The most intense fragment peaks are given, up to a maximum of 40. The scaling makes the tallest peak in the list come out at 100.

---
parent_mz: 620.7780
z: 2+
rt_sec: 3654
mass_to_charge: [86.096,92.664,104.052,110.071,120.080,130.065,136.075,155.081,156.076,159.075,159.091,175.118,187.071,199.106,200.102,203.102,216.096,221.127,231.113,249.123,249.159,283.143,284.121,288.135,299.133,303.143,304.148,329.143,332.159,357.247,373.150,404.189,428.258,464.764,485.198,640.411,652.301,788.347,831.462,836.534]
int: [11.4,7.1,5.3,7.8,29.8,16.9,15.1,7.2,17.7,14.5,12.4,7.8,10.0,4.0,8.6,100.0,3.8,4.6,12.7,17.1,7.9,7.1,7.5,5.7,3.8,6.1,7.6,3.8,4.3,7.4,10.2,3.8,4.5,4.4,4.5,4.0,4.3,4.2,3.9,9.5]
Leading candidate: DASGATFTWTPS, tentative
Observed mass: 1239.541 Da
Ions assigned: 203.102 -> y2, 120.080 -> immonium F, 249.123 -> internal-TF, 159.075 -> a2, 231.113 -> internal-TF-H2O, 159.091 -> immonium W, 187.071 -> b2, 304.148 -> y3, 288.135 -> internal-TW, 221.127 -> internal-TF-CO, 485.198 -> b6-H2O, 199.106 -> internal-TP, 216.096 -> internal-ASG

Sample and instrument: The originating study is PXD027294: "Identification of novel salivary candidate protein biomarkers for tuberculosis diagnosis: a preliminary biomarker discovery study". Organism of origin: Homo sapiens. The protease here was trypsin. Acquired on Q Exactive with HCD.